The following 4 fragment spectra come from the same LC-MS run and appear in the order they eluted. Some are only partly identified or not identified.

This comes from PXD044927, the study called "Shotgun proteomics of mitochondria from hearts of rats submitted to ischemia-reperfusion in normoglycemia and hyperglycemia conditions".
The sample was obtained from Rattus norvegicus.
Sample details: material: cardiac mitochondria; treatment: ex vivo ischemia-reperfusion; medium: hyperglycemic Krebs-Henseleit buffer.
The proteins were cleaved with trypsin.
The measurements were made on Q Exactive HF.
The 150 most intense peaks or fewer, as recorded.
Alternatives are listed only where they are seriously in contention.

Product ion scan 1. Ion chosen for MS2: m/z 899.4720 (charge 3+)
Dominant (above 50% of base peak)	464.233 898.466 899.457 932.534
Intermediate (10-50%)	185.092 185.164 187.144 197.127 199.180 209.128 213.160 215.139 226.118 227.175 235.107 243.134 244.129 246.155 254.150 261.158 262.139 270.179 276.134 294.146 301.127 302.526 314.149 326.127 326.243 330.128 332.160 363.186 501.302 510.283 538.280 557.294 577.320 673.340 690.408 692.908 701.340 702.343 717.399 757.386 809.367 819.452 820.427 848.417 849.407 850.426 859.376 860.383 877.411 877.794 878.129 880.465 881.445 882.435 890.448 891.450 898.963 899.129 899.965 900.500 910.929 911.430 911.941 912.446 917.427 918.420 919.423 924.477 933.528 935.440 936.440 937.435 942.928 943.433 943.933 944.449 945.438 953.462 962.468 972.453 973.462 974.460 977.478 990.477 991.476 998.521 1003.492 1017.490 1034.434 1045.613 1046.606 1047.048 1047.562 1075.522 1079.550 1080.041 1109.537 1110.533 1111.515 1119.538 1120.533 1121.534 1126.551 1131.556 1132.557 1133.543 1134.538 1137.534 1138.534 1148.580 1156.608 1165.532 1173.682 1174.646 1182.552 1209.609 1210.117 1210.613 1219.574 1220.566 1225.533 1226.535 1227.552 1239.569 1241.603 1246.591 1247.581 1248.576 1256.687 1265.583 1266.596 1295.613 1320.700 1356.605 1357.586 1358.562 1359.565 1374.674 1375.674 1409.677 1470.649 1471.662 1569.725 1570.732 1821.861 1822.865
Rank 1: VIGMHYFSPVDKM[Oxidation]QLLEIITTDK as its M+2 isotope
Estimated probability: 95%
Modified residues: oxidation on M13
Ion assignments: {"464.233": "y4", "932.534": "y8", "935.440": "b8", "185.164": "a2", "1045.613": "y9", "1246.591": "b11", "577.320": "y5", "1131.556": "b10", "701.340": "b6", "819.452": "y7", "270.179": "b3", "538.280": "b5", "1173.682": "y10", "363.186": "y3", "848.417": "b7", "262.139": "y2", "690.408": "y6", "244.129": "y2-H2O", "917.427": "b8-H2O", "332.160": "FSP internal", "213.160": "b2", "880.465": "y15^2+", "936.440": "b8 isotope", "510.283": "a5", "314.149": "FSP-H2O internal", "702.343": "b6 isotope", "1132.557": "b10 isotope", "1374.674": "b12", "1241.603": "y21^2+", "326.127": "GMH internal", "1320.700": "y11", "1375.674": "b12 isotope"}

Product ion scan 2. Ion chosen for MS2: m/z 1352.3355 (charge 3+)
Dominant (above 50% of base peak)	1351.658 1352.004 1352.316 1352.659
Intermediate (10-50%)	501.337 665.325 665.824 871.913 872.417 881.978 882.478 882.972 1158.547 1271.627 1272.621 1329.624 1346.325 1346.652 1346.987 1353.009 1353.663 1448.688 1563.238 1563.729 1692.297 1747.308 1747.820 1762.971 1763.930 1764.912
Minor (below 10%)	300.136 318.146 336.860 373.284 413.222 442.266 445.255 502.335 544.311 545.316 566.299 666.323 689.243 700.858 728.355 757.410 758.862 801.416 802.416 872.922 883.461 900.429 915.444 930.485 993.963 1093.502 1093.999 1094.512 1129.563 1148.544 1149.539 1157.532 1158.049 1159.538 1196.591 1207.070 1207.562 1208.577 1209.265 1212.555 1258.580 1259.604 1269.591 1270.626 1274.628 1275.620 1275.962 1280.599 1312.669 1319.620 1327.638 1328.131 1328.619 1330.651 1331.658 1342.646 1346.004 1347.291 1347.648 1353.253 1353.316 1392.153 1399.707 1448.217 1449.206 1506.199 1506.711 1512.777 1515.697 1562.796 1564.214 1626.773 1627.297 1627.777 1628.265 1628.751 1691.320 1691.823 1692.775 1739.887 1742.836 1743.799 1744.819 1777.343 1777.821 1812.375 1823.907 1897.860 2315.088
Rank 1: MVSLLQEKNDLQ[Deamidated]LQVQAEQDNLADAEERC[Nethylmaleimide]DQLIK as its M+1 isotope
Estimated probability: 65%
Not ruled out: MVSLLQEKN[Deamidated]DLQLQVQAEQDNLADAEERC[Nethylmaleimide]DQLIK as its M+1 isotope (15%); MVSLLQEKNDLQLQ[Deamidated]VQAEQDNLADAEERC[Nethylmaleimide]DQLIK as its M+1 isotope (10%)
Ion assignments, taking the likeliest candidate: {"1563.238": "y26^2+", "501.337": "y4", "1329.624": "y10", "872.417": "y14^2+ isotope", "1563.729": "y26^2+ isotope", "1448.688": "y24^2+", "871.913": "y14^2+", "1747.820": "y29-NH3^2+ isotope", "665.325": "y10^2+", "665.824": "y10^2+ isotope", "1747.308": "y29-NH3^2+", "1742.836": "y14", "300.136": "b3-H2O", "801.416": "b7", "1627.297": "y27^2+", "1506.711": "y25^2+ isotope", "1897.860": "b32^2+", "1515.697": "y12", "1129.563": "y8", "318.146": "b3", "1812.375": "y30^2+", "1093.502": "y18^2+", "1777.343": "b30^2+", "1207.562": "y20^2+ isotope", "1506.199": "y25^2+", "544.311": "b5", "1346.004": "prec-H2O^3+", "1392.153": "y23^2+", "1327.638": "y22^2+", "413.222": "b4-H2O", "1328.131": "y22^2+ isotope", "1093.999": "y18^2+ isotope", "1148.544": "y19-H2O^2+", "442.266": "SLLQ internal", "1207.070": "y20^2+", "872.922": "y14^2+ 2nd isotope", "1157.532": "y19^2+", "700.858": "b12^2+", "666.323": "y10^2+ 2nd isotope", "802.416": "b7 isotope", "757.410": "b13^2+", "545.316": "b5 isotope", "502.335": "y4 isotope", "373.284": "y3"}

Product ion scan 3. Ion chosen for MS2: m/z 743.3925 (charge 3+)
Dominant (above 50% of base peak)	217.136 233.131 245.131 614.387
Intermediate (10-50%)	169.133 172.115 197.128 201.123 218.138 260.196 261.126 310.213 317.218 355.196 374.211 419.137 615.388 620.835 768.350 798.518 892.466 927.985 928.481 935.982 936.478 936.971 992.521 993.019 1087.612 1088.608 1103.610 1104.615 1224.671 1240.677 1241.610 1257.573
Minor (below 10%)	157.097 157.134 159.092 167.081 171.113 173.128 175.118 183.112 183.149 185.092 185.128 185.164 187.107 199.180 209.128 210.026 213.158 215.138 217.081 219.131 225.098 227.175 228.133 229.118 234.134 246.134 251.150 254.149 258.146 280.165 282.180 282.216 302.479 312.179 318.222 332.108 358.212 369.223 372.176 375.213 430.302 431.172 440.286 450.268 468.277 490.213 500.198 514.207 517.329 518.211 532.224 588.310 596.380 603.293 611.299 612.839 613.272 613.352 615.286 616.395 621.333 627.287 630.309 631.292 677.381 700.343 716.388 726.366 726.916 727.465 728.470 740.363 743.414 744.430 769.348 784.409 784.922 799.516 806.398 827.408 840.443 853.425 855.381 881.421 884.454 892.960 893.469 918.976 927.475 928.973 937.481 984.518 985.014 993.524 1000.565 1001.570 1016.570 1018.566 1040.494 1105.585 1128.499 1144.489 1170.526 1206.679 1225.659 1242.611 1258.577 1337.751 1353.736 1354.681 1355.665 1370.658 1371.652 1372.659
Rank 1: MLISSEDVLHSW[Dioxidation]AIPSLGLK
Estimated probability: 90%
Modified residues: dioxidation on W12 | Mass error: -0.1 ppm
Ion assignments: {"614.387": "y6", "217.136": "a2", "245.131": "b2", "615.388": "y6 isotope", "317.218": "y3", "935.982": "y17^2+", "936.478": "y17^2+ isotope", "993.019": "y18^2+ isotope", "1103.610": "y10", "1240.677": "y11", "992.521": "y18^2+", "419.137": "SSED internal", "620.835": "y11^2+", "201.123": "IS internal", "1104.615": "y10 isotope", "355.196": "PSLG internal", "260.196": "y2", "218.138": "a2 isotope", "892.466": "y16^2+", "798.518": "y8", "993.524": "y18^2+ 2nd isotope", "430.302": "y4", "727.465": "y7", "892.960": "y16^2+ isotope", "621.333": "y11^2+ isotope", "199.180": "LI-CO internal", "185.164": "VL-CO internal", "677.381": "y12^2+", "468.277": "PSLGL internal", "927.475": "y17-NH3^2+", "246.134": "b2 isotope", "159.092": "imm W", "225.098": "HS internal", "282.180": "AIP internal", "185.092": "PS internal", "318.222": "y3 isotope", "799.516": "y8 isotope", "332.108": "SED internal", "616.395": "y6 2nd isotope", "726.916": "y13^2+", "1353.736": "y12", "227.175": "LI internal", "171.113": "LG internal", "251.150": "LH internal", "1016.570": "y9", "358.212": "b3", "840.443": "y15-NH3^2+", "173.128": "IS-CO internal", "183.112": "IS-H2O internal", "596.380": "y6-H2O", "157.097": "PS-CO internal", "258.146": "SLG internal", "893.469": "y16^2+ 2nd isotope", "157.134": "AI-CO internal", "185.128": "AI internal", "167.081": "PS-H2O internal", "517.329": "y5", "514.207": "HSW[Dioxidation]A internal", "213.158": "VL internal", "728.470": "y7 isotope", "217.081": "SE internal"}

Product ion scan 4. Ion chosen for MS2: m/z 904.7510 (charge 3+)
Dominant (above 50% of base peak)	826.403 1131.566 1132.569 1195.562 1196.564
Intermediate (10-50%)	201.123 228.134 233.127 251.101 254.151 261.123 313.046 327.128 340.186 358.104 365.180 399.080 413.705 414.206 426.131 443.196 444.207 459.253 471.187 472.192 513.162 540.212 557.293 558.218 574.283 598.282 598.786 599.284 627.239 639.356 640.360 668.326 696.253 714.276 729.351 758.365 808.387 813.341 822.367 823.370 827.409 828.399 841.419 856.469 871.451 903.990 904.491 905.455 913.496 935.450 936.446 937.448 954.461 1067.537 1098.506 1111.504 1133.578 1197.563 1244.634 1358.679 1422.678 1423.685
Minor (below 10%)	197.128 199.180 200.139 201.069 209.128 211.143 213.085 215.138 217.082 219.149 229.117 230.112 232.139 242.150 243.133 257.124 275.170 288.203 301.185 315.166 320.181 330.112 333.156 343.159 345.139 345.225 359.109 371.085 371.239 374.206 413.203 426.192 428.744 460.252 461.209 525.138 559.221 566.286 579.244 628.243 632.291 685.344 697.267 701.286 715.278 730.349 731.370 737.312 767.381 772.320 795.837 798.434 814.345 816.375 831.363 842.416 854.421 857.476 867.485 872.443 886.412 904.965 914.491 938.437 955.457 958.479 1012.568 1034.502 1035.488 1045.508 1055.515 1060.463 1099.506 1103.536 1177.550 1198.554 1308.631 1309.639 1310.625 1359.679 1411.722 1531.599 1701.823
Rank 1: C[Nethylmaleimide]ELSSSVQTDINLPYLTM[Oxidation]DASGPK as its M+2 isotope
Estimated probability: 70%
Not ruled out: C[Nethylmaleimide]ELSSSVQTDIN[Deamidated]LPYLTM[Oxidation]DASGPK as its M+1 isotope (15%); C[Nethylmaleimide]ELSSSVQ[Deamidated]TDINLPYLTM[Oxidation]DASGPK as its M+1 isotope (5%)
The 1 Da shift has two readings: isotope or deamidation.
Ion assignments, taking the likeliest candidate: {"1195.562": "y11", "1131.566": "y11-CH4SO", "1196.564": "y11 isotope", "1132.569": "y11-CH4SO isotope", "358.104": "b2", "471.187": "b3", "558.218": "b4", "598.282": "y11^2+", "1197.563": "y11 2nd isotope", "813.341": "b7-H2O", "822.367": "y8", "598.786": "y11^2+ isotope", "935.450": "y9", "1133.578": "y11-CH4SO 2nd isotope", "758.365": "y8-CH4SO", "627.239": "b5-H2O", "714.276": "b6-H2O", "871.451": "y9-CH4SO", "472.192": "b3 isotope", "574.283": "y6", "823.370": "y8 isotope", "599.284": "y11^2+ 2nd isotope", "937.448": "y9 2nd isotope", "936.446": "y9 isotope", "459.253": "y5", "443.196": "a3", "1358.679": "y13-CH4SO", "1422.678": "y13", "444.207": "VQTD internal", "540.212": "b4-H2O", "1423.685": "y13 isotope", "327.128": "QTD-H2O internal", "1098.506": "y10", "814.345": "b7-H2O isotope", "1034.502": "y10-CH4SO", "1309.639": "y12 isotope", "1308.631": "y12", "359.109": "b2 isotope", "343.159": "DIN internal", "330.112": "a2", "559.221": "b4 isotope", "1177.550": "y11-H2O", "460.252": "y5 isotope", "345.139": "QTD internal", "737.312": "PYLTM[Oxidation]D internal", "1099.506": "y10 isotope", "301.185": "y3", "201.069": "a1", "374.206": "LPY internal", "315.166": "SVQ internal", "715.278": "b6-H2O isotope", "1060.463": "b9", "628.243": "b5-H2O isotope", "1359.679": "y13-CH4SO isotope", "566.286": "y11-CH4SO^2+"}